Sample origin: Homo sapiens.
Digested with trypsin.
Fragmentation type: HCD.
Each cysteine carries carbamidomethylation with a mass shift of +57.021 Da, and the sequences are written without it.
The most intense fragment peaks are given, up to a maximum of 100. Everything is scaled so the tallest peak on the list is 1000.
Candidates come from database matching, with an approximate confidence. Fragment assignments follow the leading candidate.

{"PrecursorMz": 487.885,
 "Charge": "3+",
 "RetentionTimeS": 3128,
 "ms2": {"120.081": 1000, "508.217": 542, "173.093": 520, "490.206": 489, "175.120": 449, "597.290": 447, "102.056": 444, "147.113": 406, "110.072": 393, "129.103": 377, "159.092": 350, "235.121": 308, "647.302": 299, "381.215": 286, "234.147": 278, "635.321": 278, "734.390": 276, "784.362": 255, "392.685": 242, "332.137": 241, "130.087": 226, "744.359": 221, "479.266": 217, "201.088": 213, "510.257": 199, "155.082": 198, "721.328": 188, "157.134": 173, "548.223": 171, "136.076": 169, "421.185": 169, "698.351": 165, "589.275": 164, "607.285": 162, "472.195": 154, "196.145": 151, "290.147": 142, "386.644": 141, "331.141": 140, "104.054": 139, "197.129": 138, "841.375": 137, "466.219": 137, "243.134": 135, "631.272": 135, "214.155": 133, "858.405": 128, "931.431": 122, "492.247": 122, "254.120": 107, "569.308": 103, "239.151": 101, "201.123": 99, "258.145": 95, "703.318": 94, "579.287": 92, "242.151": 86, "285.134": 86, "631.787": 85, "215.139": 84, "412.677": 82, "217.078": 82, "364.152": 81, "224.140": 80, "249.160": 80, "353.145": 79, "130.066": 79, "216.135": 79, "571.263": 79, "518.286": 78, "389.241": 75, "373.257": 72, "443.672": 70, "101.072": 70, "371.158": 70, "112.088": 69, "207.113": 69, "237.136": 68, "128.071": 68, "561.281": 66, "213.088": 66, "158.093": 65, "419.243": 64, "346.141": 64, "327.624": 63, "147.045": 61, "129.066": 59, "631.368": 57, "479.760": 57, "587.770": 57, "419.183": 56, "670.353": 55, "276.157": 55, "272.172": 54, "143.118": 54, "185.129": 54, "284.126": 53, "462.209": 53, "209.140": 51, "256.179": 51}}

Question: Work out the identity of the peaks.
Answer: 120.081 imm F, 173.093 a2, 175.120 y1, 102.056 imm E, 110.072 imm H, 159.092 imm W, 647.302 y5, 784.362 y6, 392.685 y6²⁺, 201.088 b2, 290.147 y2, 331.141 internal SGW, 466.219 y7²⁺, 931.431 y7, 112.088 imm R-NH3, 158.093 y1-NH3, 587.770 y9²⁺

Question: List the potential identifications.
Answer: AESGWFHVEEDR
Conf.: high, 99%
Close rivals: none in contention
Probable co-eluting peptide: VRPSEEMLELEK (3+), giving 147.113 y1, 256.179 b2, 276.157 y2, 389.241 y3, 518.286 y4, 569.308 b5, 631.368 y5, 698.351 b6